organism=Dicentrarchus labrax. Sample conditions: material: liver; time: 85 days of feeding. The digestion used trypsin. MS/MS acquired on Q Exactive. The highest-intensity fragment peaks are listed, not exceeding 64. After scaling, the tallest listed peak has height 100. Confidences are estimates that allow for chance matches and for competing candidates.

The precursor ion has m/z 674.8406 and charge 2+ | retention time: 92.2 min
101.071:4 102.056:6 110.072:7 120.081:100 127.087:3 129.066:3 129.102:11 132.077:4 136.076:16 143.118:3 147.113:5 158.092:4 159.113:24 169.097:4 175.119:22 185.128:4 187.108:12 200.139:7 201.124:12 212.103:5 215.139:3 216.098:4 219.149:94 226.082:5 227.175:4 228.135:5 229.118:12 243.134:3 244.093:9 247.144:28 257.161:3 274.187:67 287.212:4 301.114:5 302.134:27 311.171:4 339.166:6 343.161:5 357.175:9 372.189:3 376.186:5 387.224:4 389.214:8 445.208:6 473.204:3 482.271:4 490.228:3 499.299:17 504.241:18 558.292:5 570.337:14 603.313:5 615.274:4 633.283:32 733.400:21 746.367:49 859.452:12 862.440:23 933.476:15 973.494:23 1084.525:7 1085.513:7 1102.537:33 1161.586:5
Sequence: FVENLLEDDVR
Match confidence: 0.99
Mods: none
Chemical formula: C59H93N15O21
Precursor error: -0.3 ppm
Matched intensity: 71%
Bonds covered: 9 of 10
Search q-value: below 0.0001
Protein: Protein farnesyltransferase/geranylgeranyltransferase type-1 subunit alpha (fnta, A0A8C4GJV0)
Location: 198-208
Organism: Dicentrarchus labrax
Precursor neutral mass: 1347.667 Da
Residues the ladder does not order: F1-V2
Matched peaks: y1 (175.119); y2 (274.187); y3 (389.214); y4 (504.241); y5 (633.283); y6 (746.367); y7 (859.452); y8 (973.494); y9 (1102.537); b2 (247.144); b3 (376.186); b4 (490.228); b5 (603.313); y1-NH3 (158.092); y2-NH3 (257.161); y3-NH3 (372.189); y5-H2O (615.274); y9-H2O (1084.525); y9-NH3 (1085.513); b4-NH3 (473.204); a2 (219.149); internal-NL-CO (200.139); internal-VE-CO (201.124); internal-LE-CO (215.139); internal-EN-CO (216.098); internal-EN-H2O (226.082); internal-LL (227.175); internal-NL (228.135); internal-VE (229.118); internal-LE (243.134); internal-EN (244.093); internal-ENL-H2O (339.166); internal-VEN (343.161); internal-ENL (357.175); imm(E) (102.056); imm(F) (120.081)